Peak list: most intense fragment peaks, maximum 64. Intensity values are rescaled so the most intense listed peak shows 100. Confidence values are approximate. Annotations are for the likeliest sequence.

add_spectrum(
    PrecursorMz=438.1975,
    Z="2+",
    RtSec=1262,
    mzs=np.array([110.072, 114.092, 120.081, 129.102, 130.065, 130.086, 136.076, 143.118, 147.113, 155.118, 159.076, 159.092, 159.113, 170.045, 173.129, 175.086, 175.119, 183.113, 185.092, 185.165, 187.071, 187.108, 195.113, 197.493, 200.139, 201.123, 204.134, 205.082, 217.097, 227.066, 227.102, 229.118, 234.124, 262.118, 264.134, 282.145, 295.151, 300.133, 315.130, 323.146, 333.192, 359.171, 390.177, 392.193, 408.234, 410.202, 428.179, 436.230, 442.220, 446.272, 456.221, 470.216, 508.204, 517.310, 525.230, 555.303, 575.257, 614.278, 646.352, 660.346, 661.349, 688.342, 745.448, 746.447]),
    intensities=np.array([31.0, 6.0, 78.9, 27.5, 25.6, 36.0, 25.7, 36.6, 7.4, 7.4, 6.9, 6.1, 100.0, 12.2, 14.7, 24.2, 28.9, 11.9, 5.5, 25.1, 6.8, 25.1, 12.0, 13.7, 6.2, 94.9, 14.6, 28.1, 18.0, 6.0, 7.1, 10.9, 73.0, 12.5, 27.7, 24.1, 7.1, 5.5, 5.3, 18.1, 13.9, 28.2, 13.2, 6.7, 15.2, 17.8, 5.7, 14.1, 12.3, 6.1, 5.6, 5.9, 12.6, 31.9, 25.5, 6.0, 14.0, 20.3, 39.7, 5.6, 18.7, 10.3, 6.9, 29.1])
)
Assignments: 205.082 y2 +DA, 614.278 y6, 262.118 b2 +NF, 359.171 b3 +P, 456.221 b4 +P, 187.071 y2-H2O, 315.130 y3-H2O, 234.124 a2, 120.081 imm. F
Best candidate: NFPPSQDA
Confidence: toss-up, 45%
Other possibilities: n/a
Measured neutral mass: 874.380 Da

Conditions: The sample was prepared from Homo sapiens. Sample details: material: sputum. Peptides were generated by digestion with trypsin. Acquisition was done on Q Exactive HF.